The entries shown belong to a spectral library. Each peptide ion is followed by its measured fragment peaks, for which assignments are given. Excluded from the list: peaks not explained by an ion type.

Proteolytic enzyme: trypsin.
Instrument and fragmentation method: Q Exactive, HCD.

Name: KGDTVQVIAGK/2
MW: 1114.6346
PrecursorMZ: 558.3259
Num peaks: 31
84.082 90 imm(K-NH3)
86.097 30 imm(L/I)
101.108 11 a1
129.103 100 y1-H2O
130.087 10 y1-NH3
147.113 30 y1
169.097 7 b2-NH3
186.124 23 b2
204.134 67 y2
275.172 73 y3
301.151 18 b3
388.256 21 y4
457.253 7 y9-NH3 2+
487.322 12 y5
501.271 6 b5
549.324 20 precursor-H2O 2+
549.813 54 precursor-NH3 2+
612.301 6 b6-NH3
615.387 15 y6
629.326 10 b6
711.371 9 b7-NH3
714.452 11 y7
728.394 35 b7
813.479 3 a8
815.497 15 y8
824.453 3 b8-NH3
841.479 29 b8
912.517 20 b9
930.527 14 y9
969.537 9 b10
987.548 53 y10
Reliability: 99%